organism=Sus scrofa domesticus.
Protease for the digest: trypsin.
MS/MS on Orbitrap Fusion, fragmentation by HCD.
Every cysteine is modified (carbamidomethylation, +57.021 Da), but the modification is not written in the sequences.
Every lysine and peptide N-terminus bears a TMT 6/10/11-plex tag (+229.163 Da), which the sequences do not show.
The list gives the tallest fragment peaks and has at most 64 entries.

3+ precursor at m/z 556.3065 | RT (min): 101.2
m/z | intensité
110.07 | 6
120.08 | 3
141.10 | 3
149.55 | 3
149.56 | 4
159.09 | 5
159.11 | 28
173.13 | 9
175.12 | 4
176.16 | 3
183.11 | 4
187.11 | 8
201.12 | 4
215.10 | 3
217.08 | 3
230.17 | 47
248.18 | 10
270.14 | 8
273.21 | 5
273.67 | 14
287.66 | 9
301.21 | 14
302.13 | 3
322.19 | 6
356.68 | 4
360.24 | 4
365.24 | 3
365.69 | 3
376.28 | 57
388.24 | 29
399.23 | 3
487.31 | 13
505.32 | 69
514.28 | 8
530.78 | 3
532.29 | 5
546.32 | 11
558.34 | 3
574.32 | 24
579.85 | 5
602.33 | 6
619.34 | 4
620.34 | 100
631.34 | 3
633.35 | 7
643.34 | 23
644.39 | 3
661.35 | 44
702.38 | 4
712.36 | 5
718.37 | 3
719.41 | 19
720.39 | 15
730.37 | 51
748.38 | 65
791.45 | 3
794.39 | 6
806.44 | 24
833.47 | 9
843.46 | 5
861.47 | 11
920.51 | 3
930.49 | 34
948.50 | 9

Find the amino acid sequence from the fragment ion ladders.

The precursor at m/z 556.3065 with charge 3+ has a neutral mass of 1665.898 Da.

y series, read from the C-terminus, beginning at water plus a proton (19.018):
y1 376.28: +357.26 = K(+229.16)
y2 505.32: +129.04 = E
y3 620.34: +115.02 = D
y4 719.41: +99.07 = V
y5 806.44: +87.03 = S
Difference between MH+ and the last y ion: 860.46 = a stretch of undetermined residues

Beginning at a proton (1.007), read the b ions from the N-terminus:
b1 301.21: +300.20 = A with the terminal +229.16
b2 388.24: +87.03 = S
b3 574.32: +186.08 = W
b4 661.35: +87.03 = S
b5 748.38: +87.03 = S
b6 861.47: +113.09 = L/I
b7 948.50: +87.03 = S

The peptide comes out as ASWSSLSVDEK, calculated mass 1665.898 Da. Note that the steps do not separate L from I.

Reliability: near certain
Fragment ions: 376.28: y_1 | 505.32: y_2 | 620.34: y_3 | 719.41: y_4 | 806.44: y_5 | 301.21: b_1 | 388.24: b_2 | 574.32: b_3 | 661.35: b_4 | 748.38: b_5 | 861.47: b_6 | 948.50: b_7 | 487.31: y_2-H2O | 602.33: y_3-H2O | 631.34: y_9-H2O^2 | 643.34: b_4-H2O | 730.37: b_5-H2O | 843.46: b_6-H2O | 930.49: b_7-H2O | 273.21: a_1 | 360.24: a_2 | 546.32: a_3 | 633.35: a_4 | 720.39: a_5 | 833.47: a_6 | 920.51: a_7 | 159.11: int SV-CO | 173.13: int SL-CO | 183.11: int SL-H2O | 187.11: int SV | 201.12: int SL | 215.10: int VD | 302.13: int SVD | 159.09: immonium W | 230.17: tag ion